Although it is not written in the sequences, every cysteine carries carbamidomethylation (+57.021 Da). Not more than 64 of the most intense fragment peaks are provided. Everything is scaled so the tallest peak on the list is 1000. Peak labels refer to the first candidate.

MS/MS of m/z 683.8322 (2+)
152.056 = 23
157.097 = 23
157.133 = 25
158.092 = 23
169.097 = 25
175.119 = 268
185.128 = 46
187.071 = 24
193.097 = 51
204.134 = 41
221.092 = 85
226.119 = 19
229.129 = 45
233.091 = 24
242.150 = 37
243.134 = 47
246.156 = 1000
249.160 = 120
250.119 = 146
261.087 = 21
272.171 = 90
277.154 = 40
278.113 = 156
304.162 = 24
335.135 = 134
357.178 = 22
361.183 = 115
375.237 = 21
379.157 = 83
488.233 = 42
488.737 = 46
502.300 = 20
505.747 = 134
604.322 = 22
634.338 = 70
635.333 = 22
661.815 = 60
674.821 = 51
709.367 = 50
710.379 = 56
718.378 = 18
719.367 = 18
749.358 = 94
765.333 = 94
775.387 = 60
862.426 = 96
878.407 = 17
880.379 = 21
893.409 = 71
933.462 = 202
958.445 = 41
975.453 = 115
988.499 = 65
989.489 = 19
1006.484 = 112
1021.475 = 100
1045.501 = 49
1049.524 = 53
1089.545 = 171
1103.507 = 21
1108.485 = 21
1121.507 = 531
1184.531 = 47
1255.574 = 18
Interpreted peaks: {"y1": 175.12, "y9": 933.46, "y11": 1089.55, "b2": 278.11, "a2": 250.12, "b3": 335.14, "y8": 862.43, "y7": 775.39, "prec-H2O++": 674.82, "y1-NH3": 158.09, "b2-NH3": 261.09, "y4": 502.30, "y6": 718.38}
Top candidate: NYGVASGSELVDR
P(correct): 99%
Chemical formula: C57H91N17O22
Monoisotopic mass: 1365.6525 Da
Precursor mass error: -1.9 ppm
Share of listed intensity explained: 25%
Bond coverage: 8 of 12
Order not fixed by the main ion series: N1-Y2, S8-E9, L10-D12
Probable co-eluting peptide: LYNPEDGAMISR, 2+, precursor 683.33. Ions: b2 277.15, y3 375.24, y6 634.34, y7 749.36, y8 878.41, y9 975.45

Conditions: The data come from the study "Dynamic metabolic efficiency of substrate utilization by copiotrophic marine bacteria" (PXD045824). Organisms in this study: Alteromonas macleodii and Ruegeria pomeroyi DSS-3. Sample conditions: strain: DSS-3; material: cells; medium: acetate. Proteins were digested with trypsin. Acquired on Orbitrap Fusion.